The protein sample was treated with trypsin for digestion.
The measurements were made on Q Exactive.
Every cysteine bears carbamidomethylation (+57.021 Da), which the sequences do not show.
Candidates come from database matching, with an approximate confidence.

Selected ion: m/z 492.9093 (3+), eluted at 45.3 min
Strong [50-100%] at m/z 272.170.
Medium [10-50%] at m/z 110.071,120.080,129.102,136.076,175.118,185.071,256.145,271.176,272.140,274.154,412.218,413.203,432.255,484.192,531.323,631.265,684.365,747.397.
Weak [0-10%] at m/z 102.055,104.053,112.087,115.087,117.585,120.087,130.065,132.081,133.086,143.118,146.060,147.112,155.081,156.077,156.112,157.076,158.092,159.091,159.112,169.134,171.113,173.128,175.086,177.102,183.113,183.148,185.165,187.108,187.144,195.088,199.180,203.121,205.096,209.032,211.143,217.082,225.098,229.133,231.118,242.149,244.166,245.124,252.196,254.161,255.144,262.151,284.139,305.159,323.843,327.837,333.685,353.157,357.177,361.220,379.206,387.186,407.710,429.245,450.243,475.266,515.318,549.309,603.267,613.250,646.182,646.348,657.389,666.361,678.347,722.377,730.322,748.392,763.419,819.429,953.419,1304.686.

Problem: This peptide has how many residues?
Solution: The peptide is 14 residues long.

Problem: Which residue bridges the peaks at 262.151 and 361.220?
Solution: The spacing of 99.069 matches valine (V), whose residue mass is 99.068.

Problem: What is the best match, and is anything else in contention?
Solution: HSGAMFVTDVAVSR
How sure: 0.99
Also possible: none found

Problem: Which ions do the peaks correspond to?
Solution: 175.118 -> y1 +R | 262.151 -> y2 +S | 361.220 -> y3 +V | 432.255 -> y4 +A | 531.323 -> y5 +V | 646.348 -> y6 +D | 747.397 -> y7 +T | 225.098 -> b2 +HS | 353.157 -> b4 +GA | 484.192 -> b5 +M | 631.265 -> b6 +F | 730.322 -> b7 +V | 158.092 -> y1-NH3 | 245.124 -> y2-NH3 | 613.250 -> b6-H2O | 603.267 -> a6 | 387.186 -> TDVA internal | 104.053 -> Imm-M | 110.071 -> Imm-H | 112.087 -> Imm-R-NH3 | 120.080 -> Imm-F

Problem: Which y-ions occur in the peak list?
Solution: y1, y2, y3, y4, y5, y6 and y7.

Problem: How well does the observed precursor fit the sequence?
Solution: theoretical_mz=492.9136; error=-8.8 ppm.

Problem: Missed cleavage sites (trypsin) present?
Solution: No.